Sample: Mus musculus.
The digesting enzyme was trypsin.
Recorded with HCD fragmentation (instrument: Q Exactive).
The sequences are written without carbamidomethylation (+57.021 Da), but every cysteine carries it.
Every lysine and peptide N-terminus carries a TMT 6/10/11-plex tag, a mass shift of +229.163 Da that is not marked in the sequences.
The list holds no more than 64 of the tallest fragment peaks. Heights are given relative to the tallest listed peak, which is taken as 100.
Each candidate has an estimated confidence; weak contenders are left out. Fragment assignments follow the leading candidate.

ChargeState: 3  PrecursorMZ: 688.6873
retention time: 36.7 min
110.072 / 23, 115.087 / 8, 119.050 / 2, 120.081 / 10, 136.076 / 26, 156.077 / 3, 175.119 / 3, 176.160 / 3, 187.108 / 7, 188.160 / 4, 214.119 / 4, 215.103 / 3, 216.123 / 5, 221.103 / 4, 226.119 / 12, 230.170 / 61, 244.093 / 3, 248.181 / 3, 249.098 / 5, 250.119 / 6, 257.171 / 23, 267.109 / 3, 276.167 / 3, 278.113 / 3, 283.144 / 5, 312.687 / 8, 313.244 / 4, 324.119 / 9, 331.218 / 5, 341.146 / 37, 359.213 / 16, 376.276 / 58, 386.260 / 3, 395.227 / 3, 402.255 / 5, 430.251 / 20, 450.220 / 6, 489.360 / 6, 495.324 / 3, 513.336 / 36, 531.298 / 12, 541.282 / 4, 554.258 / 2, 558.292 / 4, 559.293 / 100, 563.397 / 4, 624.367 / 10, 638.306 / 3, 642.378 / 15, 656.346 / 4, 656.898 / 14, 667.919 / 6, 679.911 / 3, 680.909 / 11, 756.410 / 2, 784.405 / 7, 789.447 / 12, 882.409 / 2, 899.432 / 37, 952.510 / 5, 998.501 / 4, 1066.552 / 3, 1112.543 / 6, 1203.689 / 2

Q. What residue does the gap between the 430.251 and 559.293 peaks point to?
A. Peak-to-peak difference 129.042; matches glutamate (E), residue mass 129.043.

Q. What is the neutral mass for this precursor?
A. Evaluating 3 × (m/z − 1.00728) gives 2063.040 Da.

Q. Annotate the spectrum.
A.
110.07 imm. H
120.08 imm. F
136.08 imm. Y
187.11 DV-CO internal
214.12 VN internal
215.10 DV internal
226.12 PQ internal
230.17 tag ion
244.09 QD internal
249.10 EH-H2O internal
250.12 NY-CO internal
257.17 y2²⁺
267.11 EH internal
278.11 NY internal
312.69 y3-H2O²⁺
331.22 a1
341.15 PQD internal
359.21 b1
376.28 y1
395.23 y4²⁺
402.26 a2
430.25 b2
495.32 y2-H2O
513.34 y2
531.30 a3
541.28 b3-H2O
554.26 PQDVN internal
559.29 b3
624.37 y3-H2O
642.38 y3
656.35 b4
756.41 a5
784.41 b5
789.45 y4
882.41 b6-NH3
899.43 b6
952.51 y5
998.50 b7
1066.55 y6
1112.54 b8

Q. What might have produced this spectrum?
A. EAEPQDVNYFEHK
Confidence in the match: 0.99